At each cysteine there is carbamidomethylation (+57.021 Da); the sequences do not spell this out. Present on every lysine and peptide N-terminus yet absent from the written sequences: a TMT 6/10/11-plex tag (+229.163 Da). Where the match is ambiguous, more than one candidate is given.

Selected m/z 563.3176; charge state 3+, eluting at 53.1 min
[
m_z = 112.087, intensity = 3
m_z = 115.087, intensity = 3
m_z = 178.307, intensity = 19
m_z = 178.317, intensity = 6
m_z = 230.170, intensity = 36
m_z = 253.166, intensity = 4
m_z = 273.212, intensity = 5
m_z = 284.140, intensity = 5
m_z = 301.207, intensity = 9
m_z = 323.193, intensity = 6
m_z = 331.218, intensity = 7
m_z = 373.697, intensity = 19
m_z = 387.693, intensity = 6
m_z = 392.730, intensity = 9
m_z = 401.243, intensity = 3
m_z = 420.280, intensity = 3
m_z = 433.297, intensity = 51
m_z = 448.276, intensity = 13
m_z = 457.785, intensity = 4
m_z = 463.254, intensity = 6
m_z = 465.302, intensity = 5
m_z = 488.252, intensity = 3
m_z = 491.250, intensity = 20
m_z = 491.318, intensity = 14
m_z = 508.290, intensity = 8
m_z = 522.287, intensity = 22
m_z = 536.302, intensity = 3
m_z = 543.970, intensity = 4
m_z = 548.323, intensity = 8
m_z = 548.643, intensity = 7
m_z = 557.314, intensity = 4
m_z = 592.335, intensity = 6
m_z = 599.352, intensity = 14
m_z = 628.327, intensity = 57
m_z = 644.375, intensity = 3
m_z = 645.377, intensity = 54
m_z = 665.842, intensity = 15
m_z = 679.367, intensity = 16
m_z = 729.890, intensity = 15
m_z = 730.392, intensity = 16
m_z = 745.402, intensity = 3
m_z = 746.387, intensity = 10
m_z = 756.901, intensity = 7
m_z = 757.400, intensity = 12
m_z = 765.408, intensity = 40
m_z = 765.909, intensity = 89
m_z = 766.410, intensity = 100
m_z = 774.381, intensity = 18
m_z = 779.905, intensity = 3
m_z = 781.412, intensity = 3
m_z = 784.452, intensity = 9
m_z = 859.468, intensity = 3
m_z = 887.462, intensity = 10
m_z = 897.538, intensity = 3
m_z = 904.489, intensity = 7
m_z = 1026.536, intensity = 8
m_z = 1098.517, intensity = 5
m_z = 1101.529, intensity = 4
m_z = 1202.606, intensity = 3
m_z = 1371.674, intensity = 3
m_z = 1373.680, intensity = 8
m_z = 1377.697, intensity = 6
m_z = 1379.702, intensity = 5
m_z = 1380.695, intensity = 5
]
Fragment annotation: y(2) +GK = 433.297 | y(3) +D = 548.323 | y(4) +P = 645.377 | y(4) 2+ = 323.193 | y(5) 2+ +R = 401.243 | y(6) 2+ +L = 457.785 | y(8) 2+ +PW = 599.352 | y(9) 2+ +C = 679.367 | b(1) +T = 331.218 | b(2) +C = 491.250 | b(4) +PW = 774.381 | b(5) +L = 887.462 | b(6) 2+ +R = 522.287 | b(8) 2+ +PD = 628.327 | y(5)-NH3 = 784.452 | y(5)-NH3 2+ = 392.730 | y(6)-NH3 = 897.538 | b(6)-NH3 = 1026.536 | a(2) = 463.254 | a(4) = 746.387 | a(5) = 859.468 | parent-H2O 3+ = 557.314 | int(PWLRPD) = 765.408 | imm R-NH3 = 112.087 | cleaved tag = 230.170
Leading candidate: TCPWLRPDGK
Probability correct: 99%
Also possible: none close
Modifications: only the fixed ones; Calculated monoisotopic mass: 1686.9281 Da; Precursor mass error: +1.7 ppm; Backbone bonds with an ion: 7 of 9; Observed mass: 1686.931 Da; Order not shown by the fragments: P3-W4, G9-K10

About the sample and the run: Species of origin: Arabidopsis thaliana. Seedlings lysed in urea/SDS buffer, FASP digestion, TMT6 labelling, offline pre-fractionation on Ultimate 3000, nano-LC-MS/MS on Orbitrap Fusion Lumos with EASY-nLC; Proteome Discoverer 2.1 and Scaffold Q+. Experimental condition: strain: Col-4; material: seedlings; genotype: wild type; medium: half-strength Murashige and Skoog, 1% sucrose, agar; fraction: 5. The proteins had been digested by trypsin. How were the spectra acquired? On Orbitrap Fusion Lumos, using HCD.